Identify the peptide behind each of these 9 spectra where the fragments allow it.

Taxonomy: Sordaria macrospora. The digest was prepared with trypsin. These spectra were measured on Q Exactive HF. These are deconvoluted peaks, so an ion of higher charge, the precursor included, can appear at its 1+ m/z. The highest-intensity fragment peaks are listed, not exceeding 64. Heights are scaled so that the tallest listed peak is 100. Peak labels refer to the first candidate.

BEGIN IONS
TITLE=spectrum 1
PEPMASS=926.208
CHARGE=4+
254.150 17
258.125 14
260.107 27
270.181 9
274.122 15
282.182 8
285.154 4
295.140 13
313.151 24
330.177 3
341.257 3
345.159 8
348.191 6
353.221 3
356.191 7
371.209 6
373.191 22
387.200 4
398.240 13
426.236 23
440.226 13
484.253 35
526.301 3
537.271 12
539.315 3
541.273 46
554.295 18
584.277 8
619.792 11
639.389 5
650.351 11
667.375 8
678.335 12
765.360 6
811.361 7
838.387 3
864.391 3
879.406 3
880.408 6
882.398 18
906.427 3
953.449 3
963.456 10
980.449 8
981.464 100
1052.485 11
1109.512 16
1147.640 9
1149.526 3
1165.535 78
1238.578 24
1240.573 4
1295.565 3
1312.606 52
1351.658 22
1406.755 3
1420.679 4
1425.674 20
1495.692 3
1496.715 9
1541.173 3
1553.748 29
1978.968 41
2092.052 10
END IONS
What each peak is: 387.200 -> y3 +PDR, 484.253 -> y4 +P, 541.273 -> y5 +G, 678.335 -> y6 +H, 765.360 -> y7 +S, 879.406 -> y8 +N, 980.449 -> y9 +T, 1165.535 -> y11 +GQ, 1312.606 -> y12 +F, 1425.674 -> y13 +I, 1496.715 -> y14 +A, 1553.748 -> y15 +G, 1978.968 -> y19, 2092.052 -> y20 +L, 811.361 -> b8, 882.398 -> b9 +A, 981.464 -> b10 +V, 584.277 -> b11++ +W, 1238.578 -> b12 +A, 619.792 -> b12++, 1351.658 -> b13 +L, 1295.565 -> y12-NH3, 864.391 -> b9-H2O, 963.456 -> b10-H2O, 1149.526 -> b11-H2O, 258.125 -> internal WA, 260.107 -> internal C(cam)V, 274.122 -> internal LC(cam), 285.154 -> internal NLG, 295.140 -> internal PTN-H2O, 313.151 -> internal PTN, 345.159 -> internal ALC(cam), 356.191 -> internal NLGA, 371.209 -> internal WAL, 373.191 -> internal LC(cam)V, 426.236 -> internal LPTN, 554.295 -> internal PTNLGA
Top candidate: ATLDGHTDAVWALC(cam)VLPTNLGAIFGQTNSHGPPDR
How sure: 99%
Other contenders: nothing close

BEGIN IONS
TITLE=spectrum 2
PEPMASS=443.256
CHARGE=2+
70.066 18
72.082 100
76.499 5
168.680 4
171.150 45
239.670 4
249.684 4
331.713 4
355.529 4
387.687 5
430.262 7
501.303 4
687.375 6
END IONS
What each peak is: 430.262 -> y4, 501.303 -> y5 +A, 687.375 -> y7 +GE, 171.150 -> a2, 70.066 -> imm P, 72.082 -> imm V
Top candidate: VVGEAPSVK
How sure: 90%
Other contenders: nothing close

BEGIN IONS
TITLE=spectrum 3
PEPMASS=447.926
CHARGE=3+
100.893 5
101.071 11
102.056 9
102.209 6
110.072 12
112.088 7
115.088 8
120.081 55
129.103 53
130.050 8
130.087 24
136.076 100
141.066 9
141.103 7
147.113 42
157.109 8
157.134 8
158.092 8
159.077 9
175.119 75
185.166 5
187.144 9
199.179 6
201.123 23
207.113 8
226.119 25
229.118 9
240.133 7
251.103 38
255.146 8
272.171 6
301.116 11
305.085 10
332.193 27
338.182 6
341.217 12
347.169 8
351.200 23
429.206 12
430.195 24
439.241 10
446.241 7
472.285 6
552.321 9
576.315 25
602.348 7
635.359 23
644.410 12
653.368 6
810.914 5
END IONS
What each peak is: 147.113 -> y1 +K, 351.200 -> y3 +FG, 240.133 -> y4++ +Q, 576.315 -> y5 +P, 439.241 -> b5, 552.321 -> b6 +L, 653.368 -> b7 +T, 129.103 -> y1-H2O, 130.087 -> y1-NH3, 635.359 -> b7-H2O, 101.071 -> imm Q, 112.088 -> imm R-NH3, 120.081 -> imm F
Top candidate: RPGGALTLPQFGK
How sure: 99%
Other contenders: nothing close

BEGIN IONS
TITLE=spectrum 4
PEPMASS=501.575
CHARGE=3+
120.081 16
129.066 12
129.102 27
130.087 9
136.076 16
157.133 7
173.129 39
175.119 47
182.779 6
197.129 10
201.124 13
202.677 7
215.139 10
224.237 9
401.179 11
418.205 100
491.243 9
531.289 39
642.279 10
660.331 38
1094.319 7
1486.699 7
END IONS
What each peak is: 175.119 -> y1 +R, 418.205 -> y4 +GGE, 531.289 -> y5 +I, 660.331 -> y6 +E, 129.066 -> b2 +AG, 401.179 -> y4-NH3, 173.129 -> internal TV-CO, 201.124 -> internal TV
Top candidate: AGQEEGATVEIGGER
How sure: 90%
Other contenders: nothing close

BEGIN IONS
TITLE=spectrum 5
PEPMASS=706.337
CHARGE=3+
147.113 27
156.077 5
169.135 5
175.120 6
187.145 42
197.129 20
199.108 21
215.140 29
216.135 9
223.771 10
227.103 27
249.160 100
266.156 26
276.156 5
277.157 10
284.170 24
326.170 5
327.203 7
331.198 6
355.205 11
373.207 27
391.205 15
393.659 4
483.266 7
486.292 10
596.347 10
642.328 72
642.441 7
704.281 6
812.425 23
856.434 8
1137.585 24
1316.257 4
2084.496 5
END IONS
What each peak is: 147.113 -> y1 +K, 276.156 -> y2 +E, 373.207 -> y3 +P, 486.292 -> y4 +L, 215.140 -> b2 +IT, 197.129 -> b2-H2O, 187.145 -> a2, 326.170 -> internal DLP
Top candidate: ITITNDGQGEEDRSDLPEK
How sure: 90%
Other contenders: nothing close

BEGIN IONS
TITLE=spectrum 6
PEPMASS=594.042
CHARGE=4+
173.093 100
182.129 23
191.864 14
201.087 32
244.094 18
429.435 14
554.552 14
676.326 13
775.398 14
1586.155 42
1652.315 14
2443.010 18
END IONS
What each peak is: 676.326 -> y6, 775.398 -> y7 +V, 201.087 -> b2 +AE, 173.093 -> a2, 244.094 -> internal AGD
Top candidate: AEAGDLDLSRPSKEEVEATAER
How sure: 60%
Other contenders: nothing close

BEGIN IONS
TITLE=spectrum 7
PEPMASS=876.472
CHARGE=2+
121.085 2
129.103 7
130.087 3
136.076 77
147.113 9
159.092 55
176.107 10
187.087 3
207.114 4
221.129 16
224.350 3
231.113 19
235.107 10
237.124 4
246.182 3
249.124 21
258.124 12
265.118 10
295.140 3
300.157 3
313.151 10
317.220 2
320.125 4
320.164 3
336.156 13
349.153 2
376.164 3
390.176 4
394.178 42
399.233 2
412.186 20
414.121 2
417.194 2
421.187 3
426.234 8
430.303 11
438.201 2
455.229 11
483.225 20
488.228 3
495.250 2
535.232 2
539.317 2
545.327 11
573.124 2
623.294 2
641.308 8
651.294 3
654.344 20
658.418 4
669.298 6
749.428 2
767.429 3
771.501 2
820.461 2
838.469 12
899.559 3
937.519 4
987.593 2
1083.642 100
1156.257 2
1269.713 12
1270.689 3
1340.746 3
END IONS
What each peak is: 147.113 -> y1 +K, 246.182 -> y2 +V, 317.220 -> y3 +A, 430.303 -> y4 +L, 545.327 -> y5 +D, 658.418 -> y6 +L, 771.501 -> y7 +L, 899.559 -> y8 +Q, 1083.642 -> y10 +PS, 1269.713 -> y11 +W, 1340.746 -> y12 +A, 249.124 -> b2 +FT, 412.186 -> b3 +Y, 483.225 -> b4 +A, 669.298 -> b5 +W, 129.103 -> y1-H2O, 130.087 -> y1-NH3, 231.113 -> b2-H2O, 394.178 -> b3-H2O, 651.294 -> b5-H2O, 221.129 -> a2, 455.229 -> a4, 641.308 -> a5, 207.114 -> internal YA-CO, 235.107 -> internal YA, 237.124 -> internal TY-CO, 258.124 -> internal AW, 265.118 -> internal TY, 295.140 -> internal PSQ-H2O, 300.157 -> internal DLA, 313.151 -> internal PSQ, 336.156 -> internal TYA, 421.187 -> internal YAW, 426.234 -> internal PSQL, 539.317 -> internal PSQLL, 654.344 -> internal PSQLLD, 136.076 -> imm Y, 159.092 -> imm W
Top candidate: FTYAWPSQLLDLAVK
How sure: 99%
Other contenders: nothing close

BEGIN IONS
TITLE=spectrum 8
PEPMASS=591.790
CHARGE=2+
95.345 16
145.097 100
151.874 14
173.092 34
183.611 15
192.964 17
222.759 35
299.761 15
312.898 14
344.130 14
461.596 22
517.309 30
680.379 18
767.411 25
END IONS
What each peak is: 517.309 -> y5, 680.379 -> y6 +Y, 767.411 -> y7 +S, 173.092 -> b2 +TA, 145.097 -> a2
Top candidate: TADQSYGITAR
How sure: 90%
Other contenders: nothing close

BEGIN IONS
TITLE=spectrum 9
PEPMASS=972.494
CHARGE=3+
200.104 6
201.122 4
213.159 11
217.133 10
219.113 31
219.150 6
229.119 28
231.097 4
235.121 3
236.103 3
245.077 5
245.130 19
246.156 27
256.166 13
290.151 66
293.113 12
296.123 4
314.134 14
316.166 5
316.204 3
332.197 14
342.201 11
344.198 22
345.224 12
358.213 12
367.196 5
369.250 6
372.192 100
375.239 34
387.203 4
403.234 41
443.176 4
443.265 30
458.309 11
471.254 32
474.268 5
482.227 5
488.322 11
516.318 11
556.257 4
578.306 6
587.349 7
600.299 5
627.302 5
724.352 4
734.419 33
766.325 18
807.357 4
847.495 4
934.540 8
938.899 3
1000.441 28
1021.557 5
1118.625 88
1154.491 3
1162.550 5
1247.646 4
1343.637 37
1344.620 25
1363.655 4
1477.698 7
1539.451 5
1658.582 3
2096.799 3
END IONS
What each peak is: 246.156 -> y2 +AR, 345.224 -> y3 +V, 458.309 -> y4 +L, 587.349 -> y5 +E, 734.419 -> y6 +F, 847.495 -> y7 +I, 934.540 -> y8 +S, 1021.557 -> y9 +S, 1118.625 -> y10 +P, 1247.646 -> y11 +E, 1477.698 -> y13 +DD, 219.113 -> b2 +FA, 290.151 -> b3 +A, 403.234 -> b4 +I, 516.318 -> b5 +L, 375.239 -> a4, 488.322 -> a5, 256.166 -> internal AAI, 296.123 -> internal PTD-H2O, 314.134 -> internal PTD, 342.201 -> internal ELV, 367.196 -> internal PAPT, 369.250 -> internal AAIL, 443.176 -> internal PTDE, 482.227 -> internal PAPTD, 556.257 -> internal PTDEL, 627.302 -> internal PTDELA
Top candidate: FAAILPAPTDELAQDDEPSSIFELVAR
How sure: 99%
Other contenders: nothing close